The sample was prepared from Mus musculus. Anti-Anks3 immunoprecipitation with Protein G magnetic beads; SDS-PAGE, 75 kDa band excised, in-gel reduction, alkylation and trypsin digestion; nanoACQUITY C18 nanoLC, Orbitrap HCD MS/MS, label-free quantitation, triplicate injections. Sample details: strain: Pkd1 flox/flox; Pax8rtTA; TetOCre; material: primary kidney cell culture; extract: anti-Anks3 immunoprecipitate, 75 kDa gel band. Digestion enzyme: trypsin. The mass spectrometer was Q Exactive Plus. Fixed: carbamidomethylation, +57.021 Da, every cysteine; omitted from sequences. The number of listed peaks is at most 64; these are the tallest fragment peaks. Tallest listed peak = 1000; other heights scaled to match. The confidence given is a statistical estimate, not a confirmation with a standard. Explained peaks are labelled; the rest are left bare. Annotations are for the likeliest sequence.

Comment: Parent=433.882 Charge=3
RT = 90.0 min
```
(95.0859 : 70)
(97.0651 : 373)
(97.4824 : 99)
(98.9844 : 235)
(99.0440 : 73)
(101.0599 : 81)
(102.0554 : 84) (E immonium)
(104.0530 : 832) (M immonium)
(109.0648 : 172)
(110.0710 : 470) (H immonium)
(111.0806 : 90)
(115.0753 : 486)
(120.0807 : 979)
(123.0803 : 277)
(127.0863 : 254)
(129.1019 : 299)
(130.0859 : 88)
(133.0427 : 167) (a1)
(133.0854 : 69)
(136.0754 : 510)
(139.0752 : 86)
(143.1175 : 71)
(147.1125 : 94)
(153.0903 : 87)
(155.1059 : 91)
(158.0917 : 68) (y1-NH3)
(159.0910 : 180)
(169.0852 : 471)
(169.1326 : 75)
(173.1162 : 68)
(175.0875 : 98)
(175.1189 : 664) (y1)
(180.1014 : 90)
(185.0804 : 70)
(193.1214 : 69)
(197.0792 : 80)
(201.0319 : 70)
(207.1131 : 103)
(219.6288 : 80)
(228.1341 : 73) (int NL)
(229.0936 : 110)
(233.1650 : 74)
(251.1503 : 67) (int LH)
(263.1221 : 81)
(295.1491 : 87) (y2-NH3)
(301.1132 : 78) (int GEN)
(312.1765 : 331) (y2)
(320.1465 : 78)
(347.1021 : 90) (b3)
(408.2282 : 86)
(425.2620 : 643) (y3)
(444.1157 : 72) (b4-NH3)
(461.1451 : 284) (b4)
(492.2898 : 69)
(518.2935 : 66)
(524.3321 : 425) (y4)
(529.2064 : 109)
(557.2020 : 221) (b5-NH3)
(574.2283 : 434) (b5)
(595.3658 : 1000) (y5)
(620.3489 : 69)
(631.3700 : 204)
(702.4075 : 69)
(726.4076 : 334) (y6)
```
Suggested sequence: CGENLMAVLHR (high)
Modified residues: only the fixed ones
Intensity explained: 48%
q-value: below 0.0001
Neutral mass: 1298.624 Da